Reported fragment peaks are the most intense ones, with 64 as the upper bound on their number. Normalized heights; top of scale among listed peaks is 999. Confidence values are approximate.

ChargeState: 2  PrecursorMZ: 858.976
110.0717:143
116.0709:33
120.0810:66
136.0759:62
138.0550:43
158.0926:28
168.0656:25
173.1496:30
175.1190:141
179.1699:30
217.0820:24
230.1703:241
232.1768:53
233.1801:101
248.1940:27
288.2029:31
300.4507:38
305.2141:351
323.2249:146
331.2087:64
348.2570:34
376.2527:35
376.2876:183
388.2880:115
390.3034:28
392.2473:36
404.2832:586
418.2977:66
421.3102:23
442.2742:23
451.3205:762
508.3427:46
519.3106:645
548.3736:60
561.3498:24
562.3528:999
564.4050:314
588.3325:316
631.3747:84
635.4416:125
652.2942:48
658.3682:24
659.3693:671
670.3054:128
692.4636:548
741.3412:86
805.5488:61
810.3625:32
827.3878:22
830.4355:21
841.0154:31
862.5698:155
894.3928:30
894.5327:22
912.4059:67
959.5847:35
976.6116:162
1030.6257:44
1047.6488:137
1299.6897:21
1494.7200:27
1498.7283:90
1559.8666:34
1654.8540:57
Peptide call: (tmtpro)-VDC(triox)ANGIGALK(tmtpro) (90%)
Formula: C60[13C]14H127N15[15N]4O24S; Backbone bonds with an ion: 10 of 10; Protein match: Phosphoacetylglucosamine mutase (PGM3, O95394); Residues: 210-220
Fragment assignments:
y1: 451.3205
y2: 564.4050
y3: 635.4416
y4: 692.4636
y5: 805.5488
y6: 862.5698
y7: 976.6116
y8: 1047.6488
b1: 404.2832
b2: 519.3106
b3: 670.3054
b4: 741.3412
b6: 912.4059
y7-17: 959.5847
y8-17: 1030.6257
b3-18: 652.2942
b6-18: 894.3928
a1: 376.2876
intact tag: 305.2141

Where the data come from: The sample analysed here came from Homo sapiens. The proteins were cleaved with trypsin. Instrument = Q Exactive HF-X. These are deconvoluted peaks, so an ion of higher charge, the precursor included, can appear at its 1+ m/z.